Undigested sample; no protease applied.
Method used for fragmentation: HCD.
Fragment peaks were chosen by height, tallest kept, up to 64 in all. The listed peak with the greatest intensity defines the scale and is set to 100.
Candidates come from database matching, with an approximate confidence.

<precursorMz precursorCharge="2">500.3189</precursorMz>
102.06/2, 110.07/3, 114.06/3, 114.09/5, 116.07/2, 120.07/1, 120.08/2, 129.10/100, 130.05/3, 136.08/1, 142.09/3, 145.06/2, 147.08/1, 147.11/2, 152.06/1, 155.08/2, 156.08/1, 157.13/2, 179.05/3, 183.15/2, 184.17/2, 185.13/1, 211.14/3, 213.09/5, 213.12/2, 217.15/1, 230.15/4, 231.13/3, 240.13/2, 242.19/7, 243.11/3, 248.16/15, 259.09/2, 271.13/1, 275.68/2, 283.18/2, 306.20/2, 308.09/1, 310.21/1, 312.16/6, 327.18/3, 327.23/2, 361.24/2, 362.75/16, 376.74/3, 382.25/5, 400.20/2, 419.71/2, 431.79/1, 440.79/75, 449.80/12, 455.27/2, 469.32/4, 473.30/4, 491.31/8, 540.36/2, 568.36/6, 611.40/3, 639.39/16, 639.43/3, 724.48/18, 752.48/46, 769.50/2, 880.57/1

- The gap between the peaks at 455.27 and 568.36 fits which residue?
  Delta = 113.09; match: leucine or isoleucine (L/I) (residue mass 113.08).

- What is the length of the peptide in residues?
  9 residues long.

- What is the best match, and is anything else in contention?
  [Acetyl]-AGRKLALKT
Reliability: very strong
Other candidates: -

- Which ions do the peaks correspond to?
  b8 2+ = 440.79 | b7 = 752.48 | a7 = 724.48 | b6 = 639.39 | y2 = 248.16 | precursor-H2O 2+ = 491.31 | internal KL = 242.19 | b5 = 568.36 | y2-H2O = 230.15 | a6 = 611.40 | b3 = 327.18 | b7 2+ = 376.74 | b1 = 114.06 | y2-NH3 = 231.13 | b4 = 455.27 | y1-H2O = 102.06 | a5 = 540.36 | internal LA-CO = 157.13 | y3 = 361.24 | b5-H2O 2+ = 275.68 | b8-H2O 2+ = 431.79 | b8 = 880.57 | internal LA = 185.13 | y1 = 120.07

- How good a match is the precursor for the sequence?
  Against the calculated m/z of 500.3191, the error is -0.4 ppm.

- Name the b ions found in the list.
  b1, b3, b4, b5, b6, b7 and b8.

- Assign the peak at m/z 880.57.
  What appears at m/z 880.57 is b8, namely the first 8 residues (AGRKLALK), charge 1+.